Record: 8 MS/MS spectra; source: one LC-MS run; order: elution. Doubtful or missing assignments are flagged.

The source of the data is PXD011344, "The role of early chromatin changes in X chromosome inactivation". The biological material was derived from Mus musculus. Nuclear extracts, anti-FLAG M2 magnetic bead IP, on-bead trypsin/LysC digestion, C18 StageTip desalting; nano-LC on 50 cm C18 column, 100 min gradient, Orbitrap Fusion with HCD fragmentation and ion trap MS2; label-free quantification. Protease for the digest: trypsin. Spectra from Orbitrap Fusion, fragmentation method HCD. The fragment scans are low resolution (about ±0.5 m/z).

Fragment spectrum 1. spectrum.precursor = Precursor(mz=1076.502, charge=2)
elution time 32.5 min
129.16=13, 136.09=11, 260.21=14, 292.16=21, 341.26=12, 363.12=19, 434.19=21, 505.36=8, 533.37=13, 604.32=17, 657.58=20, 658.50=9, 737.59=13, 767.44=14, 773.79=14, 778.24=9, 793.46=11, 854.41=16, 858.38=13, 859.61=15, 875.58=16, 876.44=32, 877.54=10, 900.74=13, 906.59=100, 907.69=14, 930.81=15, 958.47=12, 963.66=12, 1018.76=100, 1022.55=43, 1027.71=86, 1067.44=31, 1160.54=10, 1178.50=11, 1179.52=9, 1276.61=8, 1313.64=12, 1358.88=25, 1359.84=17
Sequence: YQAAVSKQSS[+79.9663]PASYTNELK [fairly confident]
Matched intensity: 47%
From protein: LIM domain and actin-binding protein 1 (Lima1, Q9ERG0)
Residues: 274-292
Measured neutral mass: 2150.989 Da
Order taken from the database: Y1-Q2, S6-Q8, S9-S10, P11-A12, T15-E17, L18-K19
Fragment assignments: [(129.16, "y1-H2O+"), (260.21, "y2+"), (292.16, "b2+"), (363.12, "b3+"), (434.19, "b4+"), (505.36, "a5+"), (533.37, "b5+"), (604.32, "y5+"), (767.44, "y6+"), (854.41, "y7+"), (858.38, "b8-H2O+"), (876.44, "b8+"), (877.54, "b8+ iso1"), (1022.55, "y9+"), (1027.71, "prec-H3PO4++"), (1067.44, "prec-H2O++"), (1178.50, "y11-H3PO4+"), (1179.52, "y11-H3PO4+ iso1"), (1276.61, "y11+")]

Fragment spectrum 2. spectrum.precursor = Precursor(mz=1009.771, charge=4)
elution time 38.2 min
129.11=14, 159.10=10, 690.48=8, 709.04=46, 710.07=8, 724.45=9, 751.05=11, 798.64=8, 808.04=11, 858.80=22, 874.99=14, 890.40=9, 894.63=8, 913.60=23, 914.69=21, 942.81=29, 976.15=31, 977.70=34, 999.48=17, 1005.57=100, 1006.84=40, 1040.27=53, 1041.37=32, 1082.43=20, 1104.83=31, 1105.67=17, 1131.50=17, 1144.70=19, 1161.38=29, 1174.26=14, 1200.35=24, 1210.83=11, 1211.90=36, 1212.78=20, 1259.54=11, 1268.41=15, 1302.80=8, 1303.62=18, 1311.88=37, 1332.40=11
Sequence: KMQQENMKPQEQLTLEPYERDHAVVVGVYRPPPK via the M+1 peak [fairly confident]
Matched intensity: 35%
From protein: rRNA 2'-O-methyltransferase fibrillarin (Fbl, P35550)
Residues: 291-324
Measured neutral mass: 4035.055 Da (M+1 peak)
Order taken from the database: K1-M7, P9-E11, P17-A23, G27-K34
Fragment assignments: [(129.11, "y1-H2O+"), (751.05, "b12++"), (890.40, "b7+"), (913.60, "y8+"), (942.81, "b23+++"), (1006.84, "y26+++"), (1040.27, "y18++"), (1104.83, "y19++"), (1161.38, "y20++"), (1210.83, "y11+"), (1211.90, "y21++"), (1268.41, "y22++"), (1332.40, "y23++")]

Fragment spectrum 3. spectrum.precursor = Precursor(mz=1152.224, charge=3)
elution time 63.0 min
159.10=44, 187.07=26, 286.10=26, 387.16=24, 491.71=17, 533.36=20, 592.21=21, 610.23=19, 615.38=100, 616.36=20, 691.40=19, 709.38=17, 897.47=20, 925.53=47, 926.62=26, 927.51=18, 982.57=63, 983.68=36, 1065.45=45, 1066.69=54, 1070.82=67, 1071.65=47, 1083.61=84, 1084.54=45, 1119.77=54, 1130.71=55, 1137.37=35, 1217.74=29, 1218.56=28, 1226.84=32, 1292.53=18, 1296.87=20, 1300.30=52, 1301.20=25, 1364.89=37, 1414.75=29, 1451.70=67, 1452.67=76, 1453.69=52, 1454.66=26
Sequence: SVGD[-18.0106]GETVEFDVVEGEKGAEAANVTGPGGVPVQGSK [doubtful] / SVGDGE[-18.0106]TVEFDVVEGEKGAEAANVTGPGGVPVQGSK [doubtful] / SVGDGET[-18.0106]VEFDVVEGEKGAEAANVTGPGGVPVQGSK [doubtful]
Same sequence; the site is what is uncertain.
Measured neutral mass: 3453.650 Da
Fragment assignments under the best match: [(159.10, "a2+"), (187.07, "b2+"), (491.71, "y11++"), (592.21, "y13++"), (610.23, "b7-H2O+"), (615.38, "y6+"), (616.36, "y6+ iso1"), (709.38, "b8-H2O+"), (925.53, "y10+"), (926.62, "y10+ iso1"), (982.57, "y11+"), (983.68, "y11+ iso1"), (1083.61, "y12+"), (1084.54, "y12+ iso1"), (1119.77, "y24++"), (1137.37, "b23++"), (1217.74, "y26-H2O++ or b12+"), (1226.84, "y26++"), (1296.87, "y14+"), (1300.30, "y27++"), (1364.89, "y28++")]

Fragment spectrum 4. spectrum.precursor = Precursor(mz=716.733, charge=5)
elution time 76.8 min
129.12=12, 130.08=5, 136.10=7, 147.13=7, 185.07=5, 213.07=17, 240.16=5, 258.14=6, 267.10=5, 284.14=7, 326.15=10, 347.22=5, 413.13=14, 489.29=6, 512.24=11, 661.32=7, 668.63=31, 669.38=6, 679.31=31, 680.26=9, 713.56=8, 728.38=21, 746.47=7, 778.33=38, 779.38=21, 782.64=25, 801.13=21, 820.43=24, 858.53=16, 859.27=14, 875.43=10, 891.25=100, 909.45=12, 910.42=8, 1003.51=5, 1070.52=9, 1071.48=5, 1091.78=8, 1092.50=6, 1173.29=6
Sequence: EHPWEVMPDLYFYRDPEEIEKEEQAAAEK via the M+1 peak [leaning] / EHPWEVMPDLYFYR[+0.9840]DPEEIEKEEQAAAEK [doubtful]
The 1 Da shift has two readings: isotope or deamidation.
From protein: Small ribosomal subunit protein uS2 (Rpsa, P14206)
Residues: 192-220
Measured neutral mass: 3578.629 Da (M+1 peak)
Fragment assignments under the best match: [(129.12, "y1-H2O+"), (136.10, "Imm-Y"), (147.13, "y1+"), (258.14, "y2-H2O+"), (267.10, "b2+"), (347.22, "y3+"), (489.29, "y5+"), (661.32, "b5-H2O+"), (679.31, "b5+"), (680.26, "b5+ iso1"), (728.38, "y7-H2O+ or y18+++"), (746.47, "y7+"), (778.33, "b6+"), (779.38, "b6+ iso1"), (782.64, "y19+++"), (801.13, "y14++"), (820.43, "y20+++"), (858.53, "y15++ or y21+++"), (875.43, "y8+"), (891.25, "y22+++"), (909.45, "b7+"), (910.42, "b7+ iso1"), (1003.51, "y9+"), (1091.78, "y18++"), (1173.29, "y19++")]

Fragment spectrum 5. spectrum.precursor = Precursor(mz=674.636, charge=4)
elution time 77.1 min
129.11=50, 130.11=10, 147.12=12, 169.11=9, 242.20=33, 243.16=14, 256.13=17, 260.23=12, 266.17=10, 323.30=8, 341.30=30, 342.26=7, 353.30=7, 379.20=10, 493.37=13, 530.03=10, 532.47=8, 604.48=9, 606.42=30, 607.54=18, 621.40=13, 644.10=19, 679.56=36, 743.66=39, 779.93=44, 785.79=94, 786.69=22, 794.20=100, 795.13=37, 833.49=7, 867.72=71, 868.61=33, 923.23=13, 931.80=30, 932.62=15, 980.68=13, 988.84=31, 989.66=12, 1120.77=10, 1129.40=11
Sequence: LKVPPAINQFTQ[+0.9840]ALDRQTATQLLK [doubtful] / LKVPPAINQFTQALDRQTATQLLK via the M+1 peak [doubtful] / LKVPPAINQ[+0.9840]FTQALDRQTATQLLK [doubtful] / LKVPPAINQFTQALDRQ[+0.9840]TATQLLK [doubtful]
Measured neutral mass: 2694.515 Da
Fragment assignments under the best match: [(129.11, "y1-H2O+"), (147.12, "y1+"), (242.20, "b2+"), (260.23, "y2+"), (323.30, "b3-H2O+"), (341.30, "b3+"), (530.03, "y9++ or y14+++"), (606.42, "b6+"), (644.10, "y11++"), (679.56, "y12++"), (743.66, "y13++"), (785.79, "y21+++ or y14-H2O++"), (794.20, "y14++"), (833.49, "b8+"), (867.72, "y15++"), (923.23, "y16-H2O++"), (931.80, "y16++"), (988.84, "y17++"), (1120.77, "y20-H2O++"), (1129.40, "y20++")]

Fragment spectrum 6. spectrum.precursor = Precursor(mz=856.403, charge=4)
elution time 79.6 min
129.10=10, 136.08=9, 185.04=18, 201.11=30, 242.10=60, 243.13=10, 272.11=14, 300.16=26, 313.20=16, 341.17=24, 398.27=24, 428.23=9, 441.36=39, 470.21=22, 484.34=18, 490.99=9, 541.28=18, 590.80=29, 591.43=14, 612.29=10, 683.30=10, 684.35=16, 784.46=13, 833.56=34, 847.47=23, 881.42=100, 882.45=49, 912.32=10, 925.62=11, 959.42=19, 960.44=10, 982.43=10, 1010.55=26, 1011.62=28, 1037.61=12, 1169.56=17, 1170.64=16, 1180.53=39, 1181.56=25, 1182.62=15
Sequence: not identified
Measured neutral mass: 3421.583 Da

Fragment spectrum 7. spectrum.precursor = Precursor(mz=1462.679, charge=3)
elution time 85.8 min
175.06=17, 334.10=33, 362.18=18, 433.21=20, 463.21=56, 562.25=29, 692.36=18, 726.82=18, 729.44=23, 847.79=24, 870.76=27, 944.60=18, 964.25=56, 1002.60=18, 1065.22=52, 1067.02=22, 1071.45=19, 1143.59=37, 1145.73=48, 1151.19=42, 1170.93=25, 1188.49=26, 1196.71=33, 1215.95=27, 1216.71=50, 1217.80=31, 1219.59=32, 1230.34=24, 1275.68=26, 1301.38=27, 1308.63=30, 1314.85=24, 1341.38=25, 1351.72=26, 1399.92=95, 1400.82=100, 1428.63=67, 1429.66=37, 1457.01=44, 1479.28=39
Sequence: FWEVISDEHGIDPTGTYHGDSDLQLDRISVYYNEATGGK via the M+1 peak [tentative]
Measured neutral mass: 4385.015 Da (M+1 peak)
Fragment assignments: [(334.10, "b2+"), (362.18, "y4+"), (433.21, "y5+"), (463.21, "b3+"), (562.25, "y6+ or b4+"), (729.44, "y13++"), (964.25, "y17++"), (1002.60, "y9+"), (1065.22, "y19++"), (1071.45, "b19++"), (1143.59, "b9+"), (1151.19, "y21++"), (1188.49, "y11+"), (1219.59, "y22++"), (1230.34, "b22++"), (1275.68, "y35+++ or b33+++"), (1301.38, "y23++"), (1308.63, "y36+++"), (1351.72, "y24++"), (1428.63, "b12+"), (1429.66, "b12+ iso1"), (1479.28, "y27++")]

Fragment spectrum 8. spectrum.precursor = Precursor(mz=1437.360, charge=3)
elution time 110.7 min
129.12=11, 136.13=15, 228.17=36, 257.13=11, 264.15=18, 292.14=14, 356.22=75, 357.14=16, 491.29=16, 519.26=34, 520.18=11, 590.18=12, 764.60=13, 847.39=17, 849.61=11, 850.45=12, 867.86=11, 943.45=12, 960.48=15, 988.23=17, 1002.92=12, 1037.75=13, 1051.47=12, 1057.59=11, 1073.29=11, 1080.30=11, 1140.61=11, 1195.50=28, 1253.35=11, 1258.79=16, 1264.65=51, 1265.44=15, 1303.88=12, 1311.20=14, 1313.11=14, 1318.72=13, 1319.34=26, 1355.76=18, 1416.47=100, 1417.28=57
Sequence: VQQYPFTEDQEIPETDWEVYLRETANAIVSQQTPQR via the M+1 peak [doubtful] / VQQYPFTEDQEIPETDWEVYLRETANAIVSQQTPQ[+0.9840]R [doubtful] / VQQYPFTEDQEIPETDWEVYLRETAN[+0.9840]AIVSQQTPQR [doubtful] / VQQYPFTEDQEIPETDWEVYLRETANAIVSQ[+0.9840]QTPQR [doubtful]
Measured neutral mass: 4309.058 Da (M+1 peak)
Fragment assignments under the best match: [(136.13, "Imm-Y"), (228.17, "b2+"), (356.22, "b3+"), (357.14, "b3+ iso1"), (491.29, "a4+"), (519.26, "b4+"), (520.18, "b4+ iso1"), (847.39, "b7-NH3+"), (943.45, "y8+"), (988.23, "y17++"), (1037.75, "y18++"), (1195.50, "y20++"), (1264.65, "y32+++"), (1318.72, "y33+++"), (1416.47, "y24++")]